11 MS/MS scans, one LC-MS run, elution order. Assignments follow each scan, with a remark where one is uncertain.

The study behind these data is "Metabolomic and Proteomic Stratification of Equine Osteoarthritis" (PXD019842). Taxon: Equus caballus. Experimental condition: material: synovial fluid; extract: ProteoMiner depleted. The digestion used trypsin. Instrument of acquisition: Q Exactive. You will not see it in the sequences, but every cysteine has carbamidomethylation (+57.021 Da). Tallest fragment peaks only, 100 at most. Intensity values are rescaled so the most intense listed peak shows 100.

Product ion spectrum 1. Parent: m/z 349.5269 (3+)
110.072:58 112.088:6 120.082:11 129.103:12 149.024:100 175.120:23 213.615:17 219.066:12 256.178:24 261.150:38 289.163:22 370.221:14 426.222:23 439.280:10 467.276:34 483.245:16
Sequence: RVPNPGHGGR - 0.99
Elemental formula: C43H71N19O12
Monoisotopic mass: 1045.5530 Da
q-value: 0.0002
Neutral mass: 1045.559 Da
Order taken from the database: R1-V2, P3-N4
Ions assigned: 175.120 (y1) | 289.163 (y3) | 426.222 (y4) | 213.615 (y4 2+) | 483.245 (y5) | 256.178 (b2) | 467.276 (b4) | 120.082 (b2-NH3 2+) | 439.280 (a4) | 110.072 (H immonium) | 112.088 (R-NH3 immonium)

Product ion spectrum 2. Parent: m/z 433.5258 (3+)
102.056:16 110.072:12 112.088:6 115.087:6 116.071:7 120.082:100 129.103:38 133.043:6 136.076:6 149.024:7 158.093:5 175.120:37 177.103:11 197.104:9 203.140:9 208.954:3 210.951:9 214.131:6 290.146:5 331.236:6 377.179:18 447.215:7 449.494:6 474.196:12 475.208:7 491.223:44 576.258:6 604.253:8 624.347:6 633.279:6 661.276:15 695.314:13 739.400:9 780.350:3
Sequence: GRCTEGFNSDR - 0.99
Elemental formula: C50H79N19O20S
Monoisotopic mass: 1297.5469 Da
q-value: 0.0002
Neutral mass: 1297.556 Da
Order taken from the database: G1-R2, C3-T4
Ions assigned: 175.120 (y1) | 290.146 (y2) | 377.179 (y3) | 491.223 (y4) | 695.314 (y6) | 214.131 (b2) | 475.208 (b4) | 604.253 (b5) | 661.276 (b6) | 158.093 (y1-NH3) | 474.196 (y4-NH3) | 197.104 (b2-NH3) | 447.215 (a4) | 576.258 (a5) | 633.279 (a6) | 102.056 (E immonium) | 112.088 (R-NH3 immonium) | 120.082 (F immonium) | 133.043 (C(cam) immonium)

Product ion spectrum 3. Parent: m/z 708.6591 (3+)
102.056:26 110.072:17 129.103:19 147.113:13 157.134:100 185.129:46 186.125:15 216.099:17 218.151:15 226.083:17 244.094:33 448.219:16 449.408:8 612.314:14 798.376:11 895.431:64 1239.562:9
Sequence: ALENENVDTNEPGEHQEAK - 0.90
Elemental formula: C86H134N26O37
Monoisotopic mass: 2122.9403 Da
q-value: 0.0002
Neutral mass: 2122.955 Da
Order taken from the database: A1-L2, E3-D8, T9-E11, G13-E14, H15-E17
Ions assigned: 147.113 (y1) | 218.151 (y2) | 612.314 (y5) | 798.376 (y7) | 895.431 (y8) | 448.219 (y8 2+) | 1239.562 (y11) | 185.129 (b2) | 129.103 (y1-H2O) | 157.134 (a2) | 216.099 (internal TN) | 226.083 (internal EN-H2O) | 244.094 (internal EN) | 102.056 (E immonium) | 110.072 (H immonium)

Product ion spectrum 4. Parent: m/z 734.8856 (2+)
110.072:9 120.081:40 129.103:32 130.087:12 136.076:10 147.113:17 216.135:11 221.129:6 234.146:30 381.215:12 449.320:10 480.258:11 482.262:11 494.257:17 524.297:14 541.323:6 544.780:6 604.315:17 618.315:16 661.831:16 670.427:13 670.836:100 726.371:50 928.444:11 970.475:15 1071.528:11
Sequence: RRVEPYGETFSK - 0.90
Elemental formula: C65H101N19O20
Monoisotopic mass: 1467.7470 Da
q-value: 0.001
Neutral mass: 1467.757 Da
Order taken from the database: R1-E4, P5-E8
Ions assigned: 147.113 (y1) | 234.146 (y2) | 381.215 (y3) | 482.262 (y4) | 928.444 (y8) | 541.323 (b4) | 494.257 (b8 2+) | 544.780 (b9 2+) | 618.315 (b10 2+) | 661.831 (b11 2+) | 129.103 (y1-H2O) | 130.087 (y1-NH3) | 216.135 (y2-H2O) | 524.297 (b4-NH3) | 970.475 (b8-NH3) | 1071.528 (b9-NH3) | 726.371 (precursor-NH3 2+) | 120.081 (F immonium) | 136.076 (Y immonium)

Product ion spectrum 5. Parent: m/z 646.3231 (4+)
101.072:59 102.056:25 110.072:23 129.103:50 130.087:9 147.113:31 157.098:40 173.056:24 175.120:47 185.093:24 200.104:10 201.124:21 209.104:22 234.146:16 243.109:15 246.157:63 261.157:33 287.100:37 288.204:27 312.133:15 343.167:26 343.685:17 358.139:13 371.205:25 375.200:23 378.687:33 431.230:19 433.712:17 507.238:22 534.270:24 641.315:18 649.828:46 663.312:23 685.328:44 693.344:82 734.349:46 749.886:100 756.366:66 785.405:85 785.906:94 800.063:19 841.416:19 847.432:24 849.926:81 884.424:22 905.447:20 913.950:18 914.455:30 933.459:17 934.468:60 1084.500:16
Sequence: SPSRQEAQEALSPREEAGGQVEAR - 0.90
Elemental formula: C104H172N36O41
Monoisotopic mass: 2581.2481 Da
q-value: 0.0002
Neutral mass: 2581.263 Da
Order taken from the database: S1-P2, S3-E6, P13-V21
Ions assigned: 175.120 (y1) | 246.157 (y2) | 375.200 (y3) | 649.828 (y12 2+) | 693.344 (y13 2+) | 749.886 (y14 2+) | 785.405 (y15 2+) | 849.926 (y16 2+) | 913.950 (y17 2+) | 800.063 (y22 3+) | 185.093 (b2) | 685.328 (b6) | 343.167 (b6 2+) | 756.366 (b7) | 378.687 (b7 2+) | 884.424 (b8) | 507.238 (b9 2+) | 1084.500 (b10) | 641.315 (y12-NH3 2+) | 841.416 (y16-NH3 2+) | 905.447 (y17-NH3 2+) | 433.712 (b8-H2O 2+) | 157.098 (a2) | 200.104 (internal AQ) | 201.124 (internal LS) | 243.109 (internal GGQ) | 101.072 (Q immonium) | 102.056 (E immonium) | 785.906 (y15 2+ M+1) | 914.455 (y17 2+ M+1)
Likely also present: DGGGASLAEYHSK (2+, m/z 646.30): 147.113 (y1) | 173.056 (b2) | 234.146 (y2) | 287.100 (b4) | 358.139 (b5) | 371.205 (y3) | 534.270 (y4) | 663.312 (y5) | 734.349 (y6) | 847.432 (y7) | 934.468 (y8)

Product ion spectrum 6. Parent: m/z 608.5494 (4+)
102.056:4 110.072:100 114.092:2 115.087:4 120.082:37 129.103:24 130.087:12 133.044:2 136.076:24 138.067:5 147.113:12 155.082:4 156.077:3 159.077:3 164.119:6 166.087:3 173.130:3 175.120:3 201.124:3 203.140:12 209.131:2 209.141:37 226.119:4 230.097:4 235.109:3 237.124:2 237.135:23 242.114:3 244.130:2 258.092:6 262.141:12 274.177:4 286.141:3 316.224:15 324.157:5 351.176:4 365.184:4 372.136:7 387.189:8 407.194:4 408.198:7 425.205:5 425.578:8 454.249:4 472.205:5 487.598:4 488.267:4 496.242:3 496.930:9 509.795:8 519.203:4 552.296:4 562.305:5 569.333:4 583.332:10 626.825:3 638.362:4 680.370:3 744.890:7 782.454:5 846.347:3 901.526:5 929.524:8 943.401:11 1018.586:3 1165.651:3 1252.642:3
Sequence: HVSLLRPSQFHGEPCNFYDK - 0.90
Elemental formula: C109H159N31O31S
Monoisotopic mass: 2430.1539 Da
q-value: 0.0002
Neutral mass: 2430.168 Da
Order taken from the database: H1-V2, S3-Q9, H11-G12, C15-F17
Ions assigned: 147.113 (y1) | 262.141 (y2) | 425.205 (y3) | 846.347 (y6) | 943.401 (y7) | 472.205 (y7 2+) | 237.135 (b2) | 1018.586 (b9) | 509.795 (b9 2+) | 1165.651 (b10) | 583.332 (b10 2+) | 680.370 (b12 2+) | 744.890 (b13 2+) | 496.930 (b13 3+) | 129.103 (y1-H2O) | 130.087 (y1-NH3) | 244.130 (y2-H2O) | 407.194 (y3-H2O) | 209.141 (a2) | 173.130 (internal SL-CO) | 201.124 (internal SL) | 230.097 (internal PC-CO) | 258.092 (internal PC) | 372.136 (internal PCN) | 519.203 (internal PCNF) | 102.056 (E immonium) | 110.072 (H immonium) | 120.082 (F immonium) | 133.044 (C(cam) immonium) | 136.076 (Y immonium)

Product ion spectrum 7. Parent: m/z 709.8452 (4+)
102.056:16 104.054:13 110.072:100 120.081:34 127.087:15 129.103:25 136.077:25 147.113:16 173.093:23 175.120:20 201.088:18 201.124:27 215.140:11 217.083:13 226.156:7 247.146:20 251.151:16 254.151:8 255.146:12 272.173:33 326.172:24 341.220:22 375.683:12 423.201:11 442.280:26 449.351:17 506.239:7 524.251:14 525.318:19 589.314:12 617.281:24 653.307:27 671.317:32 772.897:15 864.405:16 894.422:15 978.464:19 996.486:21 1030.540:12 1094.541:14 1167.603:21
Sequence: GDIHTFPLDLSNSAHHSLSSMM(+15.99)AVPR - 0.80; or GDIHTFPLDLSNSAHHSLSSM(+15.99)MAVPR - 0.10
Neutral mass: 2835.352 Da
Ions assigned, taking the likeliest candidate: 175.120 (y1) | 272.173 (y2) | 442.280 (y4) | 589.314 (y5) | 894.422 (y8) | 1094.541 (y10) | 864.405 (y16 2+) | 978.464 (y18 2+) | 423.201 (b4) | 524.251 (b5) | 671.317 (b6) | 996.486 (b9) | 255.146 (y2-NH3) | 525.318 (y5-CH4SO) | 1030.540 (y10-CH4SO) | 1167.603 (y11-CH4SO) | 506.239 (b5-H2O) | 653.307 (b6-H2O) | 375.683 (b7-H2O 2+) | 201.124 (internal LS) | 251.151 (internal IH) | 326.172 (internal PLD) | 104.054 (M immonium) | 110.072 (H immonium) | 120.081 (F immonium)

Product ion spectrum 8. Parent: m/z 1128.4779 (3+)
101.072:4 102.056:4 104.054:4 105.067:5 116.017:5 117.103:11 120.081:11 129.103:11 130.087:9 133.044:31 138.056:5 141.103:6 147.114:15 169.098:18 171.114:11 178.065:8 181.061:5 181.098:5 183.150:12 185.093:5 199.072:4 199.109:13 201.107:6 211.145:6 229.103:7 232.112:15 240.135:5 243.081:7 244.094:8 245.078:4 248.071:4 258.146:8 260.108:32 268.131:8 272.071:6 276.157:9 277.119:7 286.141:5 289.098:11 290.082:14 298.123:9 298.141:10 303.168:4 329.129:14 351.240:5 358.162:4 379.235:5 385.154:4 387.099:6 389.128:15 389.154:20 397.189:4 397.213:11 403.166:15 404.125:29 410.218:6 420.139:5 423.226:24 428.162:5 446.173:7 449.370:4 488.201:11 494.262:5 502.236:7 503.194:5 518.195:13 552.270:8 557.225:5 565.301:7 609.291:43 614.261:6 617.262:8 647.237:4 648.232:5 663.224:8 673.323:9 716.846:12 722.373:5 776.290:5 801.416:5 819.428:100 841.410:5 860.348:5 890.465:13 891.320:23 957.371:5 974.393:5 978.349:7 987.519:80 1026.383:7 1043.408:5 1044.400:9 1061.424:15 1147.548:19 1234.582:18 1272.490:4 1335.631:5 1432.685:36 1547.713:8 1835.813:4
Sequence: VCELDENNSPMCVCQDPTSCPAPIGEFEK - 0.99
Elemental formula: C138H215N37O52S5
Monoisotopic mass: 3382.3920 Da
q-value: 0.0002
Neutral mass: 3382.412 Da
Order taken from the database: V1-C2, E6-N7, P10-V13, C14-Q15
Ions assigned: 147.114 (y1) | 276.157 (y2) | 423.226 (y3) | 552.270 (y4) | 609.291 (y5) | 722.373 (y6) | 819.428 (y7) | 410.218 (y7 2+) | 890.465 (y8) | 987.519 (y9) | 494.262 (y9 2+) | 1147.548 (y10) | 1234.582 (y11) | 1335.631 (y12) | 1432.685 (y13) | 716.846 (y13 2+) | 1547.713 (y14) | 1835.813 (y16) | 260.108 (b2) | 389.154 (b3) | 502.236 (b4) | 617.262 (b5) | 860.348 (b7) | 974.393 (b8) | 1061.424 (b9) | 129.103 (y1-H2O) | 130.087 (y1-NH3) | 258.146 (y2-H2O) | 801.416 (y7-H2O) | 957.371 (b8-NH3) | 1043.408 (b9-H2O) | 1044.400 (b9-NH3) | 1272.490 (b11-NH3) | 232.112 (a2) | 141.103 (internal PA-CO) | 169.098 (internal PA) | 171.114 (internal IG) | 181.098 (internal PT-H2O) | 183.150 (internal PI-CO) | 185.093 (internal SP) | 199.109 (internal PT) | 201.107 (internal PM-CO) | 211.145 (internal PI) | 229.103 (internal PM) | 244.094 (internal EN) | 245.078 (internal DE) | 248.071 (internal SC) | 268.131 (internal PTS-H2O) | 272.071 (internal CE-H2O) | 277.119 (internal EF) | 286.141 (internal PTS) | 289.098 (internal CQ) | 290.082 (internal CE) | 329.129 (internal CPA) | 358.162 (internal ELD) | 379.235 (internal PAPI) | 385.154 (internal CEL-H2O) | 397.213 (internal PIGE) | 403.166 (internal CEL) | 404.125 (internal CQD) | 420.139 (internal CVC) | 446.173 (internal PTSC) | 488.201 (internal PMCV) | 503.194 (internal VCQD) | 518.195 (internal CELD) | 565.301 (internal PAPIGE) | 614.261 (internal PTSCPA) | 648.232 (internal PMCVC) | 673.323 (internal PIGEFE) | 776.290 (internal PMCVCQ) | 101.072 (Q immonium) | 102.056 (E immonium) | 104.054 (M immonium) | 120.081 (F immonium) | 133.044 (C(cam) immonium)

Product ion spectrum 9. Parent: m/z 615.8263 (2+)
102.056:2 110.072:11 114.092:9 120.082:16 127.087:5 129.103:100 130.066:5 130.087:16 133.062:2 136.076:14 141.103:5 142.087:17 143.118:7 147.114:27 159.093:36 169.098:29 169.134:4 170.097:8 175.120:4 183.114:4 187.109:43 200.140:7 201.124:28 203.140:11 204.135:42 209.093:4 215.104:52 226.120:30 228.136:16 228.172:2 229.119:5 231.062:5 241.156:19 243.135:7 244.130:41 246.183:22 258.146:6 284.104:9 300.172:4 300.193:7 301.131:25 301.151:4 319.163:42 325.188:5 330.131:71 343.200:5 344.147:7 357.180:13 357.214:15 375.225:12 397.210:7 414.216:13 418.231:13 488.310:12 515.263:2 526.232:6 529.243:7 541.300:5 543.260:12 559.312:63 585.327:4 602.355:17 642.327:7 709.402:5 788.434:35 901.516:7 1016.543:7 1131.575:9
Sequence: VDDIWNLEVK - 0.99
Elemental formula: C56H87N13O18
Monoisotopic mass: 1229.6292 Da
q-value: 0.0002
Neutral mass: 1229.638 Da
Order taken from the database: none
Ions assigned: 147.114 (y1) | 246.183 (y2) | 375.225 (y3) | 488.310 (y4) | 602.355 (y5) | 788.434 (y6) | 901.516 (y7) | 1016.543 (y8) | 1131.575 (y9) | 215.104 (b2) | 330.131 (b3) | 129.103 (y1-H2O) | 130.087 (y1-NH3) | 228.172 (y2-H2O) | 357.214 (y3-H2O) | 585.327 (y5-NH3) | 187.109 (a2) | 344.147 (internal DDI) | 357.180 (internal NLE) | 414.216 (internal IWN) | 529.243 (internal DIWN) | 543.260 (internal WNLE) | 102.056 (E immonium) | 159.093 (W immonium)

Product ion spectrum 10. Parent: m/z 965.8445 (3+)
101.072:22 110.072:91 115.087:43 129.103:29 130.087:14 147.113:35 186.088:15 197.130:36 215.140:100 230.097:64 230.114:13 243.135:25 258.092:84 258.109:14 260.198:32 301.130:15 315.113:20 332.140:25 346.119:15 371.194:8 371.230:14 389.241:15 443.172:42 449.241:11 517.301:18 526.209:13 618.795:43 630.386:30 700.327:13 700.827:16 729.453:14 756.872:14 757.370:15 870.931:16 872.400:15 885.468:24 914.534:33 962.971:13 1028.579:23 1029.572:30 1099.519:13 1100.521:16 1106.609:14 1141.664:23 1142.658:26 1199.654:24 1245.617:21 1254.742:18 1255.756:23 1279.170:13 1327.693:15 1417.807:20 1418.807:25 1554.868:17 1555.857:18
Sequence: ELPCGQTQTVQVHYILNGQVLQELK - 0.99
Elemental formula: C127H207N35O40S
Monoisotopic mass: 2894.4960 Da
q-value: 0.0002
Neutral mass: 2894.512 Da
Order taken from the database: E1-L2, P3-V12, G18-Q19
Ions assigned: 147.113 (y1) | 260.198 (y2) | 389.241 (y3) | 517.301 (y4) | 630.386 (y5) | 729.453 (y6) | 914.534 (y8) | 1028.579 (y9) | 1141.664 (y10) | 1254.742 (y11) | 1417.807 (y12) | 1554.868 (y13) | 243.135 (b2) | 129.103 (y1-H2O) | 130.087 (y1-NH3) | 371.230 (y3-H2O) | 215.140 (a2) | 315.113 (internal PCG) | 346.119 (internal CGQ) | 371.194 (internal LQE) | 443.172 (internal PCGQ) | 101.072 (Q immonium) | 110.072 (H immonium) | 1142.658 (y10 M+1) | 1255.756 (y11 M+1) | 1418.807 (y12 M+1)

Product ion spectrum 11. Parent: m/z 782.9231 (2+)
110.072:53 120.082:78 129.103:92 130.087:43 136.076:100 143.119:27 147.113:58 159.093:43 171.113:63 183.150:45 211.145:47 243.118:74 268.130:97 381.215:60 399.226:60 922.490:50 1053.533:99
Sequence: LPTSIMFEISDALK - 0.90
Elemental formula: C71H117N15O22S
Monoisotopic mass: 1563.8218 Da
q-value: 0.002
Neutral mass: 1563.832 Da
Order taken from the database: L1-P2, T3-S4, F7-L13
Ions assigned: 147.113 (y1) | 922.490 (y8) | 1053.533 (y9) | 211.145 (b2) | 399.226 (b4) | 129.103 (y1-H2O) | 130.087 (y1-NH3) | 381.215 (b4-H2O) | 183.150 (a2) | 120.082 (F immonium)